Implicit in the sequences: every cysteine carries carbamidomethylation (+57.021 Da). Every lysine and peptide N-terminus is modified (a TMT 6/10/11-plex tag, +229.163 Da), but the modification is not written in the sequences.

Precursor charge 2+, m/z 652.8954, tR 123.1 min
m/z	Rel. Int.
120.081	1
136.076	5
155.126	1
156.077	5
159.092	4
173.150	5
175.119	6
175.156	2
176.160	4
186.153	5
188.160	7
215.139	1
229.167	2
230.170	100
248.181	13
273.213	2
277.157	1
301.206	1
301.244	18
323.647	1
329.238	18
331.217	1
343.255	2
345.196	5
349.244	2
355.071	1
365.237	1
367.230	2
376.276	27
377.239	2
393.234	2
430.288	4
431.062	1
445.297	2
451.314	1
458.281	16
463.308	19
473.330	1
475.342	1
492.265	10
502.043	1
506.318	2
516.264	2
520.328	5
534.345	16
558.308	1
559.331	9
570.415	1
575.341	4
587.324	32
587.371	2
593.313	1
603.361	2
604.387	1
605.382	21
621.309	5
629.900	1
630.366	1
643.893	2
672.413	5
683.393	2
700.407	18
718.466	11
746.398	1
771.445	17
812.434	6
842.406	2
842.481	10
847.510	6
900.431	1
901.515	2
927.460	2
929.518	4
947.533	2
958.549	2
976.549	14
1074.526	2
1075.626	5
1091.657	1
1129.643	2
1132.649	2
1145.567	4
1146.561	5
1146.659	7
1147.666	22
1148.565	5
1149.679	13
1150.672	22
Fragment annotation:
* 376.276 = y1 +K
* 463.308 = y2 +S
* 534.345 = y3 +A
* 605.382 = y4 +A
* 718.466 = y5 +I
* 847.510 = y6 +E
* 976.549 = y7 +E
* 329.238 = b1 +V
* 458.281 = b2 +E
* 587.324 = b3 +E
* 700.407 = b4 +I
* 771.445 = b5 +A
* 842.481 = b6 +A
* 929.518 = b7 +S
* 445.297 = y2-H2O
* 587.371 = y4-H2O
* 958.549 = y7-H2O
* 301.244 = a1
* 430.288 = a2
* 559.331 = a3
* 672.413 = a4
* 901.515 = a7
* 643.893 = p-H2O 2+
* 230.170 = tag ion
Call: VEEIAASK 0.99
Modified residues: only the fixed ones
Chemical formula: C52[13C]8H103N11[15N]2O18
Theoretical neutral mass: 1303.7753 Da
Precursor mass error: +0.7 ppm
Share of listed intensity explained: 61%
Bond coverage: 7 of 7
Organism: Homo sapiens
Precursor neutral mass: 1303.776 Da

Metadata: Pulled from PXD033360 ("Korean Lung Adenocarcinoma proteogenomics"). The sample was prepared from Homo sapiens. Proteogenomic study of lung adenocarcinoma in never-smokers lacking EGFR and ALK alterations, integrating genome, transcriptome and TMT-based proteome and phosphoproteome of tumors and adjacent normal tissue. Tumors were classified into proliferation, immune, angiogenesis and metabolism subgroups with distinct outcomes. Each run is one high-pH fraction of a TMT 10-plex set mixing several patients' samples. Recorded for this sample: material: lung tissue; clinical group: never-smoker lung adenocarcinoma without EGFR or ALK alteration; extract: tryptic peptides, high-pH reversed-phase fraction, global proteome; fraction: 13. Protease used: trypsin. The mass spectrometer used was Q Exactive, with HCD as the fragmentation method.